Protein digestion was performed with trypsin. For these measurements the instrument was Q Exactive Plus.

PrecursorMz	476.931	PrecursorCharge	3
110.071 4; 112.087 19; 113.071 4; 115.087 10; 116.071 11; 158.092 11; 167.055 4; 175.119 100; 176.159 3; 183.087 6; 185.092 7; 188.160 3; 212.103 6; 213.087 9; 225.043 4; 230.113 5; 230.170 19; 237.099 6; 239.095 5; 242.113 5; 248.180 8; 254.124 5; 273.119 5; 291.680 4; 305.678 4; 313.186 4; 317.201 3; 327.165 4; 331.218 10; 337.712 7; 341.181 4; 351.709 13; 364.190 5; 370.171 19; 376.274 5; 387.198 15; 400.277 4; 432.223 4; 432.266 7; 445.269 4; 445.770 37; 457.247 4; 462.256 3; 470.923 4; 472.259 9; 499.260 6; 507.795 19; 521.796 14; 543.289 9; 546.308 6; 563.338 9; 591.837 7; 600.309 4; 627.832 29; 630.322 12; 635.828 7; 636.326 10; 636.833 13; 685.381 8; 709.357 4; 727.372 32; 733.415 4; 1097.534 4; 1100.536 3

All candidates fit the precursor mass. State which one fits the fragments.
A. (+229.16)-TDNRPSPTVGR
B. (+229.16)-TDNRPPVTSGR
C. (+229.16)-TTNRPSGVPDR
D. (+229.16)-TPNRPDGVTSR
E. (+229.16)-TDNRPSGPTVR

(+229.16)-TTNRPSGVPDR, candidate C. In terms of matched b and y ions, the counts are 4 for A, 3 for B, 14 for C, 3 for D and 3 for E.

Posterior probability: 99%
Fragment matches: 112.087: Imm-R-NH3, 158.092: y1-NH3, 175.119: y1, 185.092: internal PS, 213.087: internal PD, 230.170: cleaved tag, 242.113: internal PSG, 273.119: y2-NH3, 331.218: b1, 341.181: internal PSGV, 351.709: b4²⁺, 364.190: y7²⁺, 370.171: y3-NH3, 387.198: y3, 432.266: b2, 470.923: p-H2O³⁺, 472.259: b7²⁺, 499.260: y9²⁺, 521.796: b8²⁺, 543.289: y5, 546.308: b3, 627.832: b10²⁺, 630.322: y6, 685.381: b4-NH3, 709.357: y7-H2O, 727.372: y7